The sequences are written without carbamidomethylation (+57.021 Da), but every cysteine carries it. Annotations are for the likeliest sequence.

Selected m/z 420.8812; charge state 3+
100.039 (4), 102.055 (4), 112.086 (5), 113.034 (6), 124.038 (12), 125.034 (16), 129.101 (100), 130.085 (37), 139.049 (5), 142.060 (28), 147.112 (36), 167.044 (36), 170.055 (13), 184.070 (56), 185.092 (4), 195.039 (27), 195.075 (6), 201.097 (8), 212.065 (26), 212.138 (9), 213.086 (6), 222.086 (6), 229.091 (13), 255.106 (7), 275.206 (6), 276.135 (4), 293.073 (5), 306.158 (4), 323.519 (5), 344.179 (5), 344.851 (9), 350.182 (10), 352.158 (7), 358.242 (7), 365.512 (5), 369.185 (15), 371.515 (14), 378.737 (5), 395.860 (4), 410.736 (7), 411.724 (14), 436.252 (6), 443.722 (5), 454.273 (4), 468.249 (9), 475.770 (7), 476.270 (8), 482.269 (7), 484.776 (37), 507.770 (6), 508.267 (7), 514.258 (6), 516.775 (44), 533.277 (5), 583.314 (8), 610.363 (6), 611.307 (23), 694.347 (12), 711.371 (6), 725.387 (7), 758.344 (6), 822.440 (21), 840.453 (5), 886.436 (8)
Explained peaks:
m/z 147.112: y1 +K
m/z 275.206: y2 +K
m/z 410.736: y6 2+
m/z 468.249: y7 2+ +D
m/z 516.775: y8 2+ +P
m/z 344.851: y8 3+
m/z 229.091: b2 +NN
m/z 129.101: y1-H2O
m/z 130.085: y1-NH3
m/z 358.242: y3-CH4SO
m/z 378.737: y6-CH4SO 2+
m/z 436.252: y7-CH4SO 2+
m/z 484.776: y8-CH4SO 2+
m/z 507.770: y8-H2O 2+
m/z 212.065: b2-NH3
m/z 201.097: a2
m/z 369.185: PDR internal
m/z 482.269: PDRL internal
m/z 514.258: DRLE internal
m/z 611.307: PDRLE internal
m/z 758.344: PDRLEM[Oxidation] internal
m/z 102.055: imm(E)
m/z 112.086: imm(R-NH3)
m/z 508.267: y8-H2O 2+ iso1
Peptide: NNPDRLEM[Oxidation]KK
Certainty: 0.99
Alternatives: nothing close
Chemical formula: C51H89N17O18S
Monoisotopic mass: 1259.6292 Da
Share of listed intensity explained: 50%
Bond coverage: 5 of 9
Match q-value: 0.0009
Source protein: Large ribosomal subunit protein bL33B (rpmG2, P66233)
Position in protein: 30-39
Organism: Streptomyces coelicolor
Residues whose order the peaks leave open: R5-M8

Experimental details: Origin (species): Streptomyces coelicolor A3(2). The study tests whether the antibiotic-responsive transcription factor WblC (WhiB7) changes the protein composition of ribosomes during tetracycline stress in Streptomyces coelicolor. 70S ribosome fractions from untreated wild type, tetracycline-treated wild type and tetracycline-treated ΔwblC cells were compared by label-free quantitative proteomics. Conditions of this sample: strain: A3(2); material: 70S ribosome fraction; genotype: wblC deletion mutant; treatment: tetracycline; dose: 0.25 µg/ml; time: 2 h. Proteins were subjected to digestion with trypsin. Note that the data were acquired on Q Exactive with HCD fragmentation.